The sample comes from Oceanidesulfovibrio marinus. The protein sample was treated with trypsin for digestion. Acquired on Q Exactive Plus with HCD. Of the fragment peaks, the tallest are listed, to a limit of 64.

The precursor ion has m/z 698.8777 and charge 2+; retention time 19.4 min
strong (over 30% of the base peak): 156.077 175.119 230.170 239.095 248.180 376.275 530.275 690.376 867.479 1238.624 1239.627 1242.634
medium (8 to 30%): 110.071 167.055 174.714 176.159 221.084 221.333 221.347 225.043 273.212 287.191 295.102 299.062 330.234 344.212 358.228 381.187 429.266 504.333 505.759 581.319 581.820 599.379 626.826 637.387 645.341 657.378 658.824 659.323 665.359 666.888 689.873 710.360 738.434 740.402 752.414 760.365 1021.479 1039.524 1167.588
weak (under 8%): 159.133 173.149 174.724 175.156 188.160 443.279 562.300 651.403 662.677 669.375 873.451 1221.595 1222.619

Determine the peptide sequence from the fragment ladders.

Taking the precursor at m/z 698.8777 with its charge of 2+, we get a neutral mass of 1395.741 Da.

Reading the y ions from the C-terminus, with water plus a proton (19.018) as the start:
y1 376.275: +357.257 = K(+229.16)
y2 504.333: +128.058 = Q
y3 651.403: +147.070 = F
y4 738.434: +87.031 = S
y5 867.479: +129.045 = E
y7 1039.524: +172.045 = maybe D + G; order not shown
From the last y ion to the whole peptide (MH+): 357.22 = maybe Q, or A + G, after taking off the terminal +229.16; order not shown

The b series goes from the N-terminus, and its starting value is a proton (1.007):
b1 287.191: +286.184 = G with the terminal +229.16
b2 358.228: +71.037 = A
b4 530.275: +172.047 = maybe D + G; order not shown
b5 659.323: +129.048 = E
b(n) 1021.479: +362.156 = residues left unassigned
What is left from the last b ion to MH+ less water: 357.26 = K(+229.16)

Combined: [TMT6plex]-GA[gap 172.047]ESFQK[TMT6plex]. These steps give only the mass of each gap.

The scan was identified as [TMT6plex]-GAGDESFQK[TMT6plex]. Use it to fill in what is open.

- GD: calculated 172.048, observed 172.047
Whole peptide: calculated 1395.740 Da, measured 1395.741.

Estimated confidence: 0.99
Ions assigned: 230.17 = whole tag; 287.19 = b1+; 330.23 = a2+; 358.23 = b2+; 376.28 = y1+; 504.33 = y2+; 530.28 = b4+; 651.40 = y3+; 659.32 = b5+; 689.87 = precursor-H2O++; 690.38 = precursor-H2O++ 13C; 738.43 = y4+; 867.48 = y5+; 1021.48 = b8+; 1039.52 = y7+